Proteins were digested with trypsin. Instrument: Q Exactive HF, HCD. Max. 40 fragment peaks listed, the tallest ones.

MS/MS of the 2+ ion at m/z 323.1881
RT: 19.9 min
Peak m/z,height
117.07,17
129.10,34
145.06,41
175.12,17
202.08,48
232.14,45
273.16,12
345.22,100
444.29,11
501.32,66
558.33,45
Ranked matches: {"SGGVLGR": "high, 99%"}
Mods: none
Chemical formula: C26H48N10O9
Error: +1.7 ppm
Explained intensity: 89%
Bond coverage: 6 of 6
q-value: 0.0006
Observed mass: 644.362 Da
Residues the ladder does not order: none
Matched peaks: a2 117.07 | b2 145.06 | y1 175.12 | b3 202.08 | y2 232.14 | y3 345.22 | y4 444.29 | y5 501.32 | y6 558.33